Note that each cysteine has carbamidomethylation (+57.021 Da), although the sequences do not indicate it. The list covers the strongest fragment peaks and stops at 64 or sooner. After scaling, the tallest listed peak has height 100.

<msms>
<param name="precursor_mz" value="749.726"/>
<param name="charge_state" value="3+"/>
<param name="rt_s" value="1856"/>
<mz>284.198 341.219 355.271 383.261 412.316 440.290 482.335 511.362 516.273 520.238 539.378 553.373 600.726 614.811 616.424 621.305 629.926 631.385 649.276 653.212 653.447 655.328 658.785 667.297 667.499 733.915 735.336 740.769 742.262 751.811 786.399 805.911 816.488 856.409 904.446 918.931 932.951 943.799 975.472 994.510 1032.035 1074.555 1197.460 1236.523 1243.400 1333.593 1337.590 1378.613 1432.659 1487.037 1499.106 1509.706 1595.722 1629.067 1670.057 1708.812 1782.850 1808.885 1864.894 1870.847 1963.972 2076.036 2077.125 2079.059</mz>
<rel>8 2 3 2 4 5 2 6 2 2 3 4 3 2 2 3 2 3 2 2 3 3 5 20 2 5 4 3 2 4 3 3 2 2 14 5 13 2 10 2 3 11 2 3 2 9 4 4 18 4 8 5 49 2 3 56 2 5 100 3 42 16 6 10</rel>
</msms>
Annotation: 735.336 y7, 1236.523 y11, 1333.593 y12 +P, 667.297 y12^2, 1432.659 y13 +V, 1595.722 y14 +Y, 1708.812 y15 +L, 904.446 y16^2 +V, 1864.894 y17 +G, 932.951 y17^2, 1963.972 y18 +V, 655.328 y18^3, 1074.555 y20^2 +AL, 284.198 b3 +VAL, 383.261 b4 +V, 440.290 b5 +G, 658.785 y12-NH3^2, 805.911 b15-NH3^2, 355.271 a4, 341.219 int(ALVG)
Proposed peptide: VALVGVLYVPEDEKDGASTER
Confidence: confident, 99%
Mods: none | Monoisotopic mass: 2246.1430 Da | Bond coverage: 10 of 20 | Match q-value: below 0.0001 | Neutral mass: 2246.156 Da

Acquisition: Sample species: Phytophthora nicotianae. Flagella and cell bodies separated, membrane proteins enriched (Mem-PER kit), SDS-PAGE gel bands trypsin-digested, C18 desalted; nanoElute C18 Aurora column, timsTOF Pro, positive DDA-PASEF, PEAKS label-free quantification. Recorded for this sample: material: zoospore flagella membrane fraction; time: zoospore stage; medium: V8 liquid medium, then 2% water agar for 7 days, zoospores released in water; extract: membrane-enriched (Mem-PER), SDS-PAGE gel band in-gel tryptic digest. Digested with trypsin. Acquisition was done on timsTOF Pro.